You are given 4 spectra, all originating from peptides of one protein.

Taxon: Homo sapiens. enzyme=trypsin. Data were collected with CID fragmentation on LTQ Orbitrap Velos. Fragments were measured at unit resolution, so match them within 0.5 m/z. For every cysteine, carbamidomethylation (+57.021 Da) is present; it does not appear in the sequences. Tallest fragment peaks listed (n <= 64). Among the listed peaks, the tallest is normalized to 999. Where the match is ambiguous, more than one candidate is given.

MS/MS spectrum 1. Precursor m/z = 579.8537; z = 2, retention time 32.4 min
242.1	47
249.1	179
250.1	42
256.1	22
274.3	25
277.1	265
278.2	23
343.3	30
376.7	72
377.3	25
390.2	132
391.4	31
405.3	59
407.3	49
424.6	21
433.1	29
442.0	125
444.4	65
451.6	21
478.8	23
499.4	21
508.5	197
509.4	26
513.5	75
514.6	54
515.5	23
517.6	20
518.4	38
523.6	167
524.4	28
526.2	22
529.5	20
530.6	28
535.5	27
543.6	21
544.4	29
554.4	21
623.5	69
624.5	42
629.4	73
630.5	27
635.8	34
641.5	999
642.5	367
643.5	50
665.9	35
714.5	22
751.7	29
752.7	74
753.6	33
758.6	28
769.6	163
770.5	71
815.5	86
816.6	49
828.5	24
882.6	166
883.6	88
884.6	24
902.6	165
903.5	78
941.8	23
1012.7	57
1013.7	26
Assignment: IYLQPGRLAK
Match confidence: confident
Fragment ions:
242.1	47	?
249.1	179	a2
250.1	42	?
256.1	22	?
274.3	25	?
277.1	265	b2
278.2	23	?
343.3	30	?
376.7	72	?
377.3	25	?
390.2	132	b3
391.4	31	b3+i
405.3	59	?
407.3	49	?
424.6	21	?
433.1	29	?
442.0	125	y8(2+)
444.4	65	?
451.6	21	?
478.8	23	?
499.4	21	?
508.5	197	?
509.4	26	?
513.5	75	?
514.6	54	?
515.5	23	?
517.6	20	?
518.4	38	b4
523.6	167	y9(2+)
524.4	28	?
526.2	22	?
529.5	20	?
530.6	28	?
535.5	27	?
543.6	21	?
544.4	29	y5
554.4	21	?
623.5	69	?
624.5	42	?
629.4	73	?
630.5	27	?
635.8	34	?
641.5	999	y6
642.5	367	y6+i
643.5	50	?
665.9	35	?
714.5	22	?
751.7	29	?
752.7	74	?
753.6	33	?
758.6	28	?
769.6	163	y7
770.5	71	y7+i
815.5	86	?
816.6	49	?
828.5	24	b7
882.6	166	y8
883.6	88	y8+i
884.6	24	?
902.6	165	?
903.5	78	?
941.8	23	?
1012.7	57	b9
1013.7	26	b9+i

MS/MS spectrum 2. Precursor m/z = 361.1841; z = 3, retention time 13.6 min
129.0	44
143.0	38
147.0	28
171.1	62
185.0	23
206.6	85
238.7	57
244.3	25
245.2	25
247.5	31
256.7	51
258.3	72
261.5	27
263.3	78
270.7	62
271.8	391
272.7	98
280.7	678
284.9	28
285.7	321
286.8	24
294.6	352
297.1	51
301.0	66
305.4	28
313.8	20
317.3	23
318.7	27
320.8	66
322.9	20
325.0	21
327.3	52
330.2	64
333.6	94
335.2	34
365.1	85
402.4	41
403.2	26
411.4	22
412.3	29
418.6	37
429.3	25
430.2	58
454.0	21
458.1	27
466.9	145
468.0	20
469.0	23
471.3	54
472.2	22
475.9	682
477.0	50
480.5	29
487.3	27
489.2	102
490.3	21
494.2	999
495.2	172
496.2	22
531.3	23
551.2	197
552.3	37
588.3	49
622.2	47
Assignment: MKQTVEAM(+15.99)K
Match confidence: confident
Fragment ions:
129.0	44	?
143.0	38	?
147.0	28	?
171.1	62	?
185.0	23	?
206.6	85	?
238.7	57	?
244.3	25	?
245.2	25	?
247.5	31	?
256.7	51	?
258.3	72	?
261.5	27	?
263.3	78	?
270.7	62	?
271.8	391	?
272.7	98	?
280.7	678	?
284.9	28	?
285.7	321	b5-H2O(2+)
286.8	24	?
294.6	352	b5(2+)
297.1	51	?
301.0	66	?
305.4	28	?
313.8	20	?
317.3	23	?
318.7	27	?
320.8	66	?
322.9	20	?
325.0	21	?
327.3	52	?
330.2	64	?
333.6	94	?
335.2	34	?
365.1	85	y3
402.4	41	?
403.2	26	?
411.4	22	?
412.3	29	?
418.6	37	?
429.3	25	?
430.2	58	?
454.0	21	?
458.1	27	?
466.9	145	y8-H2O(2+)
468.0	20	?
469.0	23	?
471.3	54	?
472.2	22	?
475.9	682	y8(2+)
477.0	50	?
480.5	29	?
487.3	27	?
489.2	102	b4
490.3	21	b4+i
494.2	999	y4
495.2	172	y4+i
496.2	22	?
531.3	23	?
551.2	197	?
552.3	37	?
588.3	49	b5
622.2	47	?

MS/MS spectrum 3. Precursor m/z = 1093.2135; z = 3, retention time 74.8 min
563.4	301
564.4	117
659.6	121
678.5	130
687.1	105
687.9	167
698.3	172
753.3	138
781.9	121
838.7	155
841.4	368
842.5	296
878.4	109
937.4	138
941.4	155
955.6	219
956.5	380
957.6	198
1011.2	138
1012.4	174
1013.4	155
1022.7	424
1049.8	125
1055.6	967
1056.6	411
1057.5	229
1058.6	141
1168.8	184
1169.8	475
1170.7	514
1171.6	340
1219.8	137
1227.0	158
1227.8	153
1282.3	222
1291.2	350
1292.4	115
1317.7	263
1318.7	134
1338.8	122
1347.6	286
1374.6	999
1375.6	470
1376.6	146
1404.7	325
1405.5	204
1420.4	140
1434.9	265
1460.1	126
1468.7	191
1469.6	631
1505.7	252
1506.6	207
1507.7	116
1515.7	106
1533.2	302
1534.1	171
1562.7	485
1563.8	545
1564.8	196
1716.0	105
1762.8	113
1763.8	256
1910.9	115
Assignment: NVKENIQDNISLFSLGMGFDVDYDFLKR
Match confidence: confident
Fragment ions:
563.4	301	y4
564.4	117	y4+i
659.6	121	y10(2+)
678.5	130	y5
687.1	105	?
687.9	167	y11(2+)
698.3	172	b6
753.3	138	y12(2+)
781.9	121	y13(2+)
838.7	155	y14(2+)
841.4	368	y6
842.5	296	?
878.4	109	?
937.4	138	?
941.4	155	b8
955.6	219	y16(2+)
956.5	380	y7
957.6	198	y7+i
1011.2	138	?
1012.4	174	y17(2+)
1013.4	155	?
1022.7	424	?
1049.8	125	?
1055.6	967	y8 or y18(2+)
1056.6	411	?
1057.5	229	?
1058.6	141	?
1168.8	184	?
1169.8	475	?
1170.7	514	y9
1171.6	340	y9+i
1219.8	137	?
1227.0	158	y21(2+)
1227.8	153	?
1282.3	222	?
1291.2	350	?
1292.4	115	?
1317.7	263	y10
1318.7	134	y10+i
1338.8	122	?
1347.6	286	y23(2+)
1374.6	999	y11
1375.6	470	y11+i
1376.6	146	?
1404.7	325	y24(2+)
1405.5	204	?
1420.4	140	?
1434.9	265	?
1460.1	126	?
1468.7	191	y25(2+)
1469.6	631	?
1505.7	252	y12
1506.6	207	y12+i
1507.7	116	?
1515.7	106	b13
1533.2	302	y26(2+)
1534.1	171	?
1562.7	485	y13
1563.8	545	y13+i
1564.8	196	?
1716.0	105	b15
1762.8	113	y15
1763.8	256	?
1910.9	115	?

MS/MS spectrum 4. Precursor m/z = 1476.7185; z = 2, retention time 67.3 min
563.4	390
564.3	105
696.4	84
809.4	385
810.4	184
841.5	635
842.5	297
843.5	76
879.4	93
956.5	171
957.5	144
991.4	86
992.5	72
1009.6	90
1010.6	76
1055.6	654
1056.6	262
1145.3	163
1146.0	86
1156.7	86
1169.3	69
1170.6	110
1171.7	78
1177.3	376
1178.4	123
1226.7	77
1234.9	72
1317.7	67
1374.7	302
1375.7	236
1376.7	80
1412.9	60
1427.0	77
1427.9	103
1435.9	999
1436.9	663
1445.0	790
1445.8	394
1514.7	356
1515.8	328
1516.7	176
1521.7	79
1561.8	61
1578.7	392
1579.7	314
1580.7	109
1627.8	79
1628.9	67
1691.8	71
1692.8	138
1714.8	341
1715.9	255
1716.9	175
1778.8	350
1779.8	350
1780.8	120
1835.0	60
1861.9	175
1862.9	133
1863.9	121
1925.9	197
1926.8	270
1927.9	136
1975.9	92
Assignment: ENIQDNISLFSLGM(+15.99)GFDVDYDFLKR
Match confidence: fairly confident
Fragment ions:
563.4	390	y4
564.3	105	y4+i
696.4	84	b6-H2O
809.4	385	b7-H2O
810.4	184	?
841.5	635	y6
842.5	297	y6+i
843.5	76	?
879.4	93	?
956.5	171	y7
957.5	144	?
991.4	86	?
992.5	72	?
1009.6	90	b9-H2O
1010.6	76	?
1055.6	654	y8
1056.6	262	y8+i
1145.3	163	?
1146.0	86	?
1156.7	86	?
1169.3	69	?
1170.6	110	y9
1171.7	78	y9+i
1177.3	376	y20(2+)
1178.4	123	?
1226.7	77	?
1234.9	72	y21(2+)
1317.7	67	y10
1374.7	302	y11 or b12
1375.7	236	?
1376.7	80	?
1412.9	60	?
1427.0	77	?
1427.9	103	?
1435.9	999	?
1436.9	663	?
1445.0	790	?
1445.8	394	?
1514.7	356	?
1515.8	328	?
1516.7	176	?
1521.7	79	y12
1561.8	61	?
1578.7	392	y13
1579.7	314	y13+i
1580.7	109	?
1627.8	79	?
1628.9	67	?
1691.8	71	y14
1692.8	138	?
1714.8	341	?
1715.9	255	?
1716.9	175	?
1778.8	350	y15
1779.8	350	y15+i
1780.8	120	?
1835.0	60	?
1861.9	175	?
1862.9	133	?
1863.9	121	?
1925.9	197	y16
1926.8	270	y16+i
1927.9	136	?
1975.9	92	?

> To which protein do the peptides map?
Inter-alpha-trypsin inhibitor heavy chain H2 (ITIH2, P19823).

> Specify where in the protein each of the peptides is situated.
IYLQPGRLAK (198-207), MKQTVEAMK (326-334), NVKENIQDNISLFSLGMGFDVDYDFLKR (437-464), ENIQDNISLFSLGMGFDVDYDFLKR (440-464).

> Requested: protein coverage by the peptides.
47 of 946 residues covered (5%).